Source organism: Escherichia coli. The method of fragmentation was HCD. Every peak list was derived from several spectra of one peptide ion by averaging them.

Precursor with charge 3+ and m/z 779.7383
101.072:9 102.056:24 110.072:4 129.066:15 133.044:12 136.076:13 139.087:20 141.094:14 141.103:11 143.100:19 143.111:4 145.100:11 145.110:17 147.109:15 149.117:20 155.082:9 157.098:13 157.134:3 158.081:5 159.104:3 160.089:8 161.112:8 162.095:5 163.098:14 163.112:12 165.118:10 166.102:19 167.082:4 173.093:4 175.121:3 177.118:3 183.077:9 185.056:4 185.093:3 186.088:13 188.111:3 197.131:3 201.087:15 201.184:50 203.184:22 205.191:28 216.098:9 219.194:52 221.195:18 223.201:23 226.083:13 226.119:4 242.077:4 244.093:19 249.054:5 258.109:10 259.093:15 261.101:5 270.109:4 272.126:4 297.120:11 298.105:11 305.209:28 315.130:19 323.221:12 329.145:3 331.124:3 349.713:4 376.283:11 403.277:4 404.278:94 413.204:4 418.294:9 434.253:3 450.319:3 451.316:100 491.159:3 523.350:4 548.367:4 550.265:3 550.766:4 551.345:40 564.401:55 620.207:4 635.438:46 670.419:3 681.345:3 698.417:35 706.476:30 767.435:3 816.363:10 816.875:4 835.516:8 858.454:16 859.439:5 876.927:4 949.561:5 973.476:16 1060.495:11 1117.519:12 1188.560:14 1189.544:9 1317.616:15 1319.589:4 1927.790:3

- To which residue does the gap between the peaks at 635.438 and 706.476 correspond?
  Measured gap 71.038 versus residue mass 71.037: a match to alanine (A).

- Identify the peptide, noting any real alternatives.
  [iTRAQ8plex]-VFFC[Carbamidomethyl]N[Deamidated]SGAEANEAALK[iTRAQ8plex]
Conf.: 99%

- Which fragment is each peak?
  102.056,immonium E
133.044,immonium C(cam)
216.098,int(SGA)
258.109,int(GAE)
272.126,int(AEA)
297.120,int(EAN-H2O)
305.209,tag ion
315.130,int(EAN)
329.145,int(GAEA)
331.124,int(N[Deamidated]SGA)
376.283,a1
404.278,b1
451.316,y1
523.350,a2
551.345,b2
564.401,y2
635.438,y3
670.419,a3
698.417,b3
706.476,y4
835.516,y5
858.454,b4
949.561,y6
973.476,b5
1060.495,b6
1117.519,b7
1188.560,b8
1189.544,b8 M+1
1317.616,b9

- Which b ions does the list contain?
  b1, b2, b3, b4, b5, b6, b7, b8 and b9.

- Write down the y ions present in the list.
  y1, y2, y3, y4, y5 and y6.